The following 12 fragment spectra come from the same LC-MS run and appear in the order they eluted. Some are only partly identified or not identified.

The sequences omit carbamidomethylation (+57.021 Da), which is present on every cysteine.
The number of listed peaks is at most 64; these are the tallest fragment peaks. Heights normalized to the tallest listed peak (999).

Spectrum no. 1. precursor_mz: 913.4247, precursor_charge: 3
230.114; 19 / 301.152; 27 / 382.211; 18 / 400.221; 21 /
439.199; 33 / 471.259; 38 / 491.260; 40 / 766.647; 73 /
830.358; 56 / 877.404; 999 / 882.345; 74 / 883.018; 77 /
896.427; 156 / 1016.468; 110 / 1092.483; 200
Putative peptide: no confident match

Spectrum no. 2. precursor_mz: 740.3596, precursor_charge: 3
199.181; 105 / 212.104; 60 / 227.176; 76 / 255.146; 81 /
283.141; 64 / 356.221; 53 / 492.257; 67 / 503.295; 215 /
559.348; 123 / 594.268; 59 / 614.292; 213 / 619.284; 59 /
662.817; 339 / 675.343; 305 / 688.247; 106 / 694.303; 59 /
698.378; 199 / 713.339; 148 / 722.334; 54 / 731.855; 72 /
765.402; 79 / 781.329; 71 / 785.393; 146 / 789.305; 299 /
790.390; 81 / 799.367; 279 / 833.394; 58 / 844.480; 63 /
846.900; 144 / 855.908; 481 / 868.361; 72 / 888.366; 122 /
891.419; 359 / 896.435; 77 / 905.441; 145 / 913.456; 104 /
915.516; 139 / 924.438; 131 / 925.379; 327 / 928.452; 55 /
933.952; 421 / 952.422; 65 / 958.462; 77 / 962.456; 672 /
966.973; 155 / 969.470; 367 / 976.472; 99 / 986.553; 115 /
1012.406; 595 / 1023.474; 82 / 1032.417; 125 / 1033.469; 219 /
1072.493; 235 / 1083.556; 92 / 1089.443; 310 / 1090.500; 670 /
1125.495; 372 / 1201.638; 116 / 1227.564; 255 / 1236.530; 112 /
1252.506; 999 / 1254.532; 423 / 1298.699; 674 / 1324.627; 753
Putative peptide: unidentified

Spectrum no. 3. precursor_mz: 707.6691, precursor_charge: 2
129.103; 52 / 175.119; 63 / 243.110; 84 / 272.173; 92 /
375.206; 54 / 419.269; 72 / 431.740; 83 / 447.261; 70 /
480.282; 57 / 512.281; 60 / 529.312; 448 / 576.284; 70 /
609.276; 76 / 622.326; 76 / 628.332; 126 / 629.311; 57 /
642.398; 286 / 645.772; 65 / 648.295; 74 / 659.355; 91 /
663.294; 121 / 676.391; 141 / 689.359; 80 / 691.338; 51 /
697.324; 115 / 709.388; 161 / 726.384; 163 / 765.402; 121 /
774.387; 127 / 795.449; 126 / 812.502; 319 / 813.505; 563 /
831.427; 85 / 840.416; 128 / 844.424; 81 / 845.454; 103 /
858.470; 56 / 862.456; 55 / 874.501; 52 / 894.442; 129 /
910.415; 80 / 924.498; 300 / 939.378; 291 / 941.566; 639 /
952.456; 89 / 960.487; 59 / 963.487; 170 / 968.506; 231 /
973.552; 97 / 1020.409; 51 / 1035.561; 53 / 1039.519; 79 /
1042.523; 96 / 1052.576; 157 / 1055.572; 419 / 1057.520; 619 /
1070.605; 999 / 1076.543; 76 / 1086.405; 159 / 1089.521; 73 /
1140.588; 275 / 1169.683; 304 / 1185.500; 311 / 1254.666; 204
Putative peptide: unidentified

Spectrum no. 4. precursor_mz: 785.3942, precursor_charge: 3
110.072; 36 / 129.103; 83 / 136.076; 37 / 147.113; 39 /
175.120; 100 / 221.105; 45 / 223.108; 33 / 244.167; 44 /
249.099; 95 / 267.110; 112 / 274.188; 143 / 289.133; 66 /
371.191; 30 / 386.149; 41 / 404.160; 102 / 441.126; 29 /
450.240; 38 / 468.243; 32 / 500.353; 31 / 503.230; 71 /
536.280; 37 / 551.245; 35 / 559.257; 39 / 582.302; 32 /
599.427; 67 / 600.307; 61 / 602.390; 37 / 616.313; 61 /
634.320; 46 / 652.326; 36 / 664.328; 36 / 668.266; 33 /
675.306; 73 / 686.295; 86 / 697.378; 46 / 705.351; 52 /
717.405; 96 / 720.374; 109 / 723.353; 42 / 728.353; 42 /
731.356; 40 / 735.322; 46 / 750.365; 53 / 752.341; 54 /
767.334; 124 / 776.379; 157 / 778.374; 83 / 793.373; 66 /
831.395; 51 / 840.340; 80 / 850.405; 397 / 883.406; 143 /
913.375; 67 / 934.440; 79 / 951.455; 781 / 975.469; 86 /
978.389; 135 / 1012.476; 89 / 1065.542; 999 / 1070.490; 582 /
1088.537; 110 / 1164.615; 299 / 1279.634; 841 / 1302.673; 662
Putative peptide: no reliable match

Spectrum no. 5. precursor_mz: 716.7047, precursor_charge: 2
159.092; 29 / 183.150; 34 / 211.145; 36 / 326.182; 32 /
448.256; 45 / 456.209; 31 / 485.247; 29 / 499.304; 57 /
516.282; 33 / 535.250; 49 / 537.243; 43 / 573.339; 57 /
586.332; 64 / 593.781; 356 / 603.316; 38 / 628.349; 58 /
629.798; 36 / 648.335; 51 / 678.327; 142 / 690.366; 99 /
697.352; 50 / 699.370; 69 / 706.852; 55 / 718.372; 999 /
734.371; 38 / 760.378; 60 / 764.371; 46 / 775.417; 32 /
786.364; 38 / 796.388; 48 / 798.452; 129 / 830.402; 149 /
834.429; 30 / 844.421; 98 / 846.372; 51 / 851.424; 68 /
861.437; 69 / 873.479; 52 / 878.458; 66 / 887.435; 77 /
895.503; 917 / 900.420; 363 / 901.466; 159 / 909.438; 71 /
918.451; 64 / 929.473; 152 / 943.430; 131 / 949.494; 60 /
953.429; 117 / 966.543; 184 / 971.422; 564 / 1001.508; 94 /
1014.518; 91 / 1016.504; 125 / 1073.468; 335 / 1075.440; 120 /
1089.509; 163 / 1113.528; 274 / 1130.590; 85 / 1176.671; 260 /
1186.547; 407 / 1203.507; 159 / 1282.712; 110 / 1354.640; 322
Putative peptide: no peptide assigned

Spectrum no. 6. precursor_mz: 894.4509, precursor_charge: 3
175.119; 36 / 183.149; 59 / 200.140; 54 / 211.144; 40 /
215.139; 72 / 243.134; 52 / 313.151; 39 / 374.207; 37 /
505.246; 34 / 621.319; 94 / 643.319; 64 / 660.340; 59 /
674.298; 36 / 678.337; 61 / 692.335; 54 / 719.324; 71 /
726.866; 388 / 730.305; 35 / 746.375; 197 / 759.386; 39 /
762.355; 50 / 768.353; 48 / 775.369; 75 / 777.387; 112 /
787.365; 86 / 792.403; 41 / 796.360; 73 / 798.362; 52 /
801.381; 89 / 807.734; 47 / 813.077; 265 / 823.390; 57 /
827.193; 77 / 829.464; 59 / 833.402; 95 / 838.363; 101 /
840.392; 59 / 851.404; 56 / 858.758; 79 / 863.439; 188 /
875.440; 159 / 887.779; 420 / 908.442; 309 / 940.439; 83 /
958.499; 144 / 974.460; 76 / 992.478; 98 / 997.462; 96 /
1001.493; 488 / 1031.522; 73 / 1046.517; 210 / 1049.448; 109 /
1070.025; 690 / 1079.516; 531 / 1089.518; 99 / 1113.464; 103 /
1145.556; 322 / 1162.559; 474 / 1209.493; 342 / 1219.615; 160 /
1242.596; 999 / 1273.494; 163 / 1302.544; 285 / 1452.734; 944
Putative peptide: no peptide assigned

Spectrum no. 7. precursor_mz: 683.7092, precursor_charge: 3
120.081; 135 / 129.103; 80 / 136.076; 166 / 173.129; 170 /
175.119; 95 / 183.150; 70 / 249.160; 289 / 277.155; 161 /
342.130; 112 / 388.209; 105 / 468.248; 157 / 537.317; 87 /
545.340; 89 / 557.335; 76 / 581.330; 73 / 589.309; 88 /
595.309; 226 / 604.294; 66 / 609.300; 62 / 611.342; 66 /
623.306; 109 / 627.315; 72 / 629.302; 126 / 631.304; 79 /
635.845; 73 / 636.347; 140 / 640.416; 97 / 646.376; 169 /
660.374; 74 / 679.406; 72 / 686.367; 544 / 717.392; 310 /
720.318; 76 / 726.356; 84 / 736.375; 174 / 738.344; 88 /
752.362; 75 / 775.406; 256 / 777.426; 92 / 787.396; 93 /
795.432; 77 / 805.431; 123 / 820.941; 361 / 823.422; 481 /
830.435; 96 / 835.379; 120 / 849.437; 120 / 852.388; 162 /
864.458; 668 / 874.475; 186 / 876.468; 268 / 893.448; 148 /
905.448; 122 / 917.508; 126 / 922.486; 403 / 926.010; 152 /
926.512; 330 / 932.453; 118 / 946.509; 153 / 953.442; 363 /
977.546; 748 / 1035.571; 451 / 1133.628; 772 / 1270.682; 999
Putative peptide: unidentified
Part of the spectrum fits: YILPDEPAIIVHPNWAAK, charge 3, m/z 683.04; its peaks: b2 (277.155), y5 (589.309), y6 (686.367), y7 (823.422), y8 (922.486), y9 (1035.571)

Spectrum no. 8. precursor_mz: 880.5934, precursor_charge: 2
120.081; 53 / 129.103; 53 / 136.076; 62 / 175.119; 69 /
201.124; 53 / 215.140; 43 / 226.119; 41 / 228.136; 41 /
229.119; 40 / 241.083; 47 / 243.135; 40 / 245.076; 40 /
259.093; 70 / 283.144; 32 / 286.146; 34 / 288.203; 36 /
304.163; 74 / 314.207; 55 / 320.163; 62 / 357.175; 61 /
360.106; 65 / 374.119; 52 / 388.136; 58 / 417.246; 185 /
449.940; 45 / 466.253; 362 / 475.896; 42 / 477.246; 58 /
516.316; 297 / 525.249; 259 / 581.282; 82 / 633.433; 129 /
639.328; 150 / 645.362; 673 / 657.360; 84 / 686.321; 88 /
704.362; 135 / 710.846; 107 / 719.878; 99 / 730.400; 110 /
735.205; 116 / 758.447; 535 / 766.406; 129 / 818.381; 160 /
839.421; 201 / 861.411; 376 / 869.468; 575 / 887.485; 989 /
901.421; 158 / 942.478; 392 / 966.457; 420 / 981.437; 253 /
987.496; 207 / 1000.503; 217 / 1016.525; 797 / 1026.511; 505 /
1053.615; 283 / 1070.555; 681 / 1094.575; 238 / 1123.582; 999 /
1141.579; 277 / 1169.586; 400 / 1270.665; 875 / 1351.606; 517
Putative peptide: unknown

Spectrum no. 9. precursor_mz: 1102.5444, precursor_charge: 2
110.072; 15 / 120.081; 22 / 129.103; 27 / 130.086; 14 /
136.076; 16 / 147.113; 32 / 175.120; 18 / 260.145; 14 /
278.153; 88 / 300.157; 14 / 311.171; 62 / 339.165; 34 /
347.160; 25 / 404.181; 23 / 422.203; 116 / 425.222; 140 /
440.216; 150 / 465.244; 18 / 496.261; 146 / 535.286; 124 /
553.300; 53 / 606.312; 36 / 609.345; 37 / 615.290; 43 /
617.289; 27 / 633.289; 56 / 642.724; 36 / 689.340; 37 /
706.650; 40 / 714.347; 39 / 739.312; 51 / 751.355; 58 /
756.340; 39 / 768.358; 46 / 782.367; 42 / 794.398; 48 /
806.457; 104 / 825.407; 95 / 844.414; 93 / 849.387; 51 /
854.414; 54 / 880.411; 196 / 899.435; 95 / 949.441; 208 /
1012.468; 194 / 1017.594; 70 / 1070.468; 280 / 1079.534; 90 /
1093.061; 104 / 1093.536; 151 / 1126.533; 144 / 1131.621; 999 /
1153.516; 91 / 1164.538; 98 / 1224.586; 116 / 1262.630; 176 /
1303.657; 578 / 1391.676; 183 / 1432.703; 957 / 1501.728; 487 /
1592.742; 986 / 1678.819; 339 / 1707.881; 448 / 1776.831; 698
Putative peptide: no peptide assigned

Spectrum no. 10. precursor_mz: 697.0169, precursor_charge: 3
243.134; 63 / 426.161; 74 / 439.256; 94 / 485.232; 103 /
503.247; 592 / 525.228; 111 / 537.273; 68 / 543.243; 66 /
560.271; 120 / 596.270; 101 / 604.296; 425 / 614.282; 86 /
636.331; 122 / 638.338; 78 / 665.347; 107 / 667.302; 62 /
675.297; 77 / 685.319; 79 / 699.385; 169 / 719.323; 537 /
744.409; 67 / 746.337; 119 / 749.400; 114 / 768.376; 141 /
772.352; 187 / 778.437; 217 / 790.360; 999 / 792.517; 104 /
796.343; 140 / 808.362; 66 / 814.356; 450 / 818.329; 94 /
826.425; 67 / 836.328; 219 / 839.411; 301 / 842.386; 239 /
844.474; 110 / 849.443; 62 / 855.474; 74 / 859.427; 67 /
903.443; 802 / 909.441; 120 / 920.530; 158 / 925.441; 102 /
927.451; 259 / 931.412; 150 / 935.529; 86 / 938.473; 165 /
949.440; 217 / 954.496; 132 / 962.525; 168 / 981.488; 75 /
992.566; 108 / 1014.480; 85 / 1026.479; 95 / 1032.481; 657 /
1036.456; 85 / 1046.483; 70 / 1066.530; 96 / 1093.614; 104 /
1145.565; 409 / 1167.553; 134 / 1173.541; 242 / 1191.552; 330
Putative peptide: VTDSPNASALYEPHATFLR (confidence 35%)
Ion assignments: b6-H2O (596.270), b6 (614.282), b7-H2O (667.302), b7 (685.319), y6 (744.409), b8 (772.352), b10-H2O (938.473), b18-NH3²⁺ (949.440)

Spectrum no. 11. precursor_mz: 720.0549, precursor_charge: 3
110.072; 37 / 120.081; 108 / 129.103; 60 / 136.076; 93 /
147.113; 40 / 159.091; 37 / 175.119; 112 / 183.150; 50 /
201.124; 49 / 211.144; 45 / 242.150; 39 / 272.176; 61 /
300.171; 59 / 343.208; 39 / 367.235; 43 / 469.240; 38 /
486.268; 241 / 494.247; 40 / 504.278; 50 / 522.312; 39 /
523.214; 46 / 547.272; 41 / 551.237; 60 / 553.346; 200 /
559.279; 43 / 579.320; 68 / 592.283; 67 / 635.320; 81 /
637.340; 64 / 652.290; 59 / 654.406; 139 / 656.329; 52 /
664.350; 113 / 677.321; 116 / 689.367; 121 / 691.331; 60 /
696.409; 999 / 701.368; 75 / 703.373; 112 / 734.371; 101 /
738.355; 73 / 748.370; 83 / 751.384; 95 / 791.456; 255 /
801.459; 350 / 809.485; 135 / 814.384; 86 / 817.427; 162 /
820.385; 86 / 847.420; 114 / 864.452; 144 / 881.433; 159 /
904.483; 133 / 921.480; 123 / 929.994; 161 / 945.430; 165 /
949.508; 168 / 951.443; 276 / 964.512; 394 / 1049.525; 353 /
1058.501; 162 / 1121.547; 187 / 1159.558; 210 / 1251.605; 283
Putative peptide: LWMGAGPHTAVEVLPIPVDR (confidence 85%)
Ion assignments: imm. H (110.072), imm. W (159.091), y1 (175.119), a2 (272.176), b2 (300.171), y4-NH3 (469.240), y4 (486.268), b5 (559.279), int PHTAVE (635.320), y6 (696.409), y15-H2O²⁺ (791.456), y7 (809.485), y18-NH3²⁺ (921.480), y18²⁺ (929.994), b9 (951.443), b11 (1121.547)

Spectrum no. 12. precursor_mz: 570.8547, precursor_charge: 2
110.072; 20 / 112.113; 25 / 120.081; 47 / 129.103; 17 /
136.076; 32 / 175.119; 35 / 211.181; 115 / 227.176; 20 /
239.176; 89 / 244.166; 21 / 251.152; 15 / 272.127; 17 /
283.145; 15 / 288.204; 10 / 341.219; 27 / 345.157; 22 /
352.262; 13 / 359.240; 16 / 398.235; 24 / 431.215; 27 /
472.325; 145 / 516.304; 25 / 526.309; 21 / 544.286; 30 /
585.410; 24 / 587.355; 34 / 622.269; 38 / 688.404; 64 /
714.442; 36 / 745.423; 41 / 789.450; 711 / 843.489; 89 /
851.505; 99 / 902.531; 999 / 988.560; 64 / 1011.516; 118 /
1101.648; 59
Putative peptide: LEALLELALR (confidence 75%)
Ion assignments: y1 (175.119), y2 (288.204), y3 (359.240), y4 (472.325), y6 (714.442)

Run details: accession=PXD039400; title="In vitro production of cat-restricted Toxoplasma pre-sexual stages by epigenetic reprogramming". Species listed for the study: Homo sapiens and Toxoplasma gondii RH. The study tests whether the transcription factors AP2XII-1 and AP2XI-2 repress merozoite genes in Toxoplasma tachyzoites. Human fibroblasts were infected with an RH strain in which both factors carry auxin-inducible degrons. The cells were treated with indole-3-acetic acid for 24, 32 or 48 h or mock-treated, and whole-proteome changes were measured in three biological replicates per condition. Experimental condition: strain: RH AP2XII-1 mAID / AP2XI-2 mAID; material: infected human foreskin fibroblast cells; genotype: AP2XII-1 and AP2XI-2 conditional double knockdown (auxin-inducible degron); treatment: indole-3-acetic acid (AP2 depletion); time: 48 h; medium: DMEM with 10% fetal bovine serum. Cleavage enzyme: trypsin. Tandem mass spectra were obtained on Q Exactive HF.